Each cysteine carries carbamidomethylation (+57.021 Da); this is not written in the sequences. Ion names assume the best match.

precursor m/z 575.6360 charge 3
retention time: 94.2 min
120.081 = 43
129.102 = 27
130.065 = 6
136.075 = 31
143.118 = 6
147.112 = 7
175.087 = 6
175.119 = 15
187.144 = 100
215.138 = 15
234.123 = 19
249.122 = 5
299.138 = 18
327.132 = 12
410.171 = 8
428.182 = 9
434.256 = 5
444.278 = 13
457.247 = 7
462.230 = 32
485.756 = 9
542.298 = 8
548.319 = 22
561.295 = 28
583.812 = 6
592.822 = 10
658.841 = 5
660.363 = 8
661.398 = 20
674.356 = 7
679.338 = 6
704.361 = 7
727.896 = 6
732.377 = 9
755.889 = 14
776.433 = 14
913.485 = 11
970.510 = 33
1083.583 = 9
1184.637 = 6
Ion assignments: 175.119 y1 | 548.319 y4 | 661.398 y5 | 776.433 y6 | 913.485 y7 | 457.247 y7(2+) | 970.510 y8 | 485.756 y8(2+) | 1083.583 y9 | 542.298 y9(2+) | 1184.637 y10 | 592.822 y10(2+) | 674.356 y11(2+) | 755.889 y12(2+) | 215.138 b2 | 583.812 y10-18(2+) | 187.144 a2 | 299.138 int YY-28 | 327.132 int YY | 410.171 int YYT-18 | 428.182 int YYT | 136.075 immonium Y
Likeliest peptide: TIYYTIGHDIPLYR (prob. 0.99)
Formula: C82H121N19O22; Theoretical neutral mass: 1723.8934 Da; Error: -4.2 ppm; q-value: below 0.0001; Residues the ladder does not order: T1-I2, P11-Y13

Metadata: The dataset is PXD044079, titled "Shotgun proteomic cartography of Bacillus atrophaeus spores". The specimen is from Bacillus atrophaeus ATCC 9372. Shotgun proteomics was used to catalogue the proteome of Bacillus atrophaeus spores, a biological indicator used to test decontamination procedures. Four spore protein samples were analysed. The sample: strain: ATCC 9372; material: spores; extract: SDS-PAGE single band, trypsin digest. Proteins were subjected to digestion with trypsin. Mass spectrometer: Q Exactive HF.